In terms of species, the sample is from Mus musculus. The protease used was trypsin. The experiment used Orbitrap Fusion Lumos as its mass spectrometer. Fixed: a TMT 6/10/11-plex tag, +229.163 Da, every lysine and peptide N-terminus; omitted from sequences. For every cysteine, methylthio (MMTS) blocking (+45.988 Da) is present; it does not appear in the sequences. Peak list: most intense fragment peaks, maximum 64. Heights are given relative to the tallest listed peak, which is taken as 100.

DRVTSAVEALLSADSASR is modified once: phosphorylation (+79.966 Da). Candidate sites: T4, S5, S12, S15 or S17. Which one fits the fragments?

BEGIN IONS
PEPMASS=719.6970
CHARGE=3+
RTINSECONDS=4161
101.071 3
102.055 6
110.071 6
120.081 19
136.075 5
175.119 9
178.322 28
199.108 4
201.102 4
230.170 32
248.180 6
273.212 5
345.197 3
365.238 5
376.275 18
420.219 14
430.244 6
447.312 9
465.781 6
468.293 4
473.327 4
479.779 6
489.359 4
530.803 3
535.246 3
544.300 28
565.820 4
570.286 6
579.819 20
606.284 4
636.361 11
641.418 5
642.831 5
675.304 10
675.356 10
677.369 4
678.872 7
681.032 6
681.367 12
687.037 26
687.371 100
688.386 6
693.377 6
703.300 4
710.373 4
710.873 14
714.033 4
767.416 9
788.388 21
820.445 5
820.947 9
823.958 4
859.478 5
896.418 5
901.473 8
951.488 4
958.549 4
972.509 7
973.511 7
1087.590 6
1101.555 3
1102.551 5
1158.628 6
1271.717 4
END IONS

For y4 at 420.219, y5 at 535.246 and y6 at 606.284, S12 gives a match and placement on S15 gives none. The ions y4 at 420.219, y5 at 535.246 and y6 at 606.284 fit S12 and not S17. b8^2+ at 544.300, b9^2+ at 579.819 and b10^2+ at 636.361: consistent with S12, not with S5. The peptide is DRVTSAVEALLS(ph)ADSASR, with the modification on S12.

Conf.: 0.99
Fragment annotation:
* 230.170 = cleaved tag
* 544.300 = b8^2+
* 687.037 = parent-H3PO4^3+
* 788.388 = y8-H3PO4
* 579.819 = b9^2+
* 420.219 = y4
* 636.361 = b10^2+
* 675.304 = y7-H3PO4
* 820.947 = b14-H3PO4^2+ 13C
* 175.119 = y1
* 901.473 = y9-H3PO4
* 973.511 = y10-H3PO4 13C
* 972.509 = y10-H3PO4
* 430.244 = b6^2+
* 479.779 = b7^2+
* 1158.628 = b9
* 1087.590 = b8
* 102.055 = imm(E)
* 820.445 = b14-H3PO4^2+
* 859.478 = b6
* 1271.717 = b10
* 606.284 = y6
* 958.549 = b7
* 345.197 = b1
* 535.246 = y5
* 1101.555 = y11-H3PO4